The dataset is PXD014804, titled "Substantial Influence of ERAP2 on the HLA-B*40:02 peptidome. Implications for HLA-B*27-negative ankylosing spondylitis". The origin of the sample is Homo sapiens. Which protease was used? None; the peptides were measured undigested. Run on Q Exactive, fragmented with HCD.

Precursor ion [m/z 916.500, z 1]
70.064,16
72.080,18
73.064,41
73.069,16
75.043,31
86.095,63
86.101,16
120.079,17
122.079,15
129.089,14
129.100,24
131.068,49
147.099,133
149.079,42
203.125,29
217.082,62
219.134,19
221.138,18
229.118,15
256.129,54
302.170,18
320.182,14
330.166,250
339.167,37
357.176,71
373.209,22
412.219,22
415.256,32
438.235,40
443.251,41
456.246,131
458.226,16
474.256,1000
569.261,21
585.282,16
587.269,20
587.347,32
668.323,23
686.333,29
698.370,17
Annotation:
ion	m/z
y_2	219.134
y_3	320.182
y_5	474.256
b_2	217.082
b_3	330.166
b_4	443.251
b_7	698.370
y_5-18	456.246
a_3	302.170
a_4	415.256
PGT internal	256.129
PGTT internal	357.176
Imm-P	70.064
Imm-V	72.080
Imm-L/I	86.095
Candidate: SELIPGTTV (98%)
PTMs: none
Elemental formula: C40H69N9O15
Intensity explained: 71%
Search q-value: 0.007
Protein: Integrin beta-3 (ITGB3, P05106)
Observed mass: 915.493 Da